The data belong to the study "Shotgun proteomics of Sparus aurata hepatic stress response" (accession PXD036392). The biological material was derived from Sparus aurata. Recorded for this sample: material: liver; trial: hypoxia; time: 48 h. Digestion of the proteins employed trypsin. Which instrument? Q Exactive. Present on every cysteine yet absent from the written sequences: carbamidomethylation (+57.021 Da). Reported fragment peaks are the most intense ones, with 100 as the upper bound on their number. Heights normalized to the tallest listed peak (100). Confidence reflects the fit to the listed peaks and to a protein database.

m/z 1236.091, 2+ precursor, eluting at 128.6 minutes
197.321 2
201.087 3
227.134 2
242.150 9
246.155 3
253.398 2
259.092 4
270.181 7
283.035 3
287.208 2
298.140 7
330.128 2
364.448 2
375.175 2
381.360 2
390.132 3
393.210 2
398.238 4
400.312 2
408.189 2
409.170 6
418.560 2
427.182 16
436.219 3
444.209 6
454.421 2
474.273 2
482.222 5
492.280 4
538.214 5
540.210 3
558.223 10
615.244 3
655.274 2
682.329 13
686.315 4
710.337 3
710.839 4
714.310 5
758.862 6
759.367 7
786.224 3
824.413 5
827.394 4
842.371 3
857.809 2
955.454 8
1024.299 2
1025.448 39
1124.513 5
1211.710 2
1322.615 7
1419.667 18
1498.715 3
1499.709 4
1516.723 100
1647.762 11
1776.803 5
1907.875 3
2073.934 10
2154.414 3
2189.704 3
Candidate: GVIQPAEEMPPPTVPMDYSWAR (99%)
Matched intensity: 78% | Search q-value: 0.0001 | From protein: ATP-citrate synthase (ACLY, A0A671XM43) | Location: 810-831 | Protein's organism: Sparus aurata | Residues whose order the peaks leave open: G1-I3, P5-E7, P12-T13, P15-D17, Y18-W20, A21-R22
Peak labels:
- 246.155: y2
- 682.329: y5
- 1025.448: y8
- 1124.513: y9
- 1322.615: y11
- 1419.667: y12
- 710.337: y12++
- 1516.723: y13
- 758.862: y13++
- 1647.762: y14
- 1776.803: y15
- 2073.934: y18
- 270.181: b3
- 398.238: b4
- 824.413: b8
- 955.454: b9
- 1498.715: y13-H2O
- 201.087: int(AE)
- 242.150: int(IQ)
- 259.092: int(EE)
- 298.140: int(PAE)
- 330.128: int(AEE)
- 390.132: int(EEM)
- 393.210: int(PPPT)
- 427.182: int(PAEE)
- 492.280: int(PPPTV)
- 558.223: int(PAEEM)
- 655.274: int(PAEEMP)
- 710.839: y12++ M+1
- 759.367: y13++ M+1
- 1499.709: y13-H2O M+1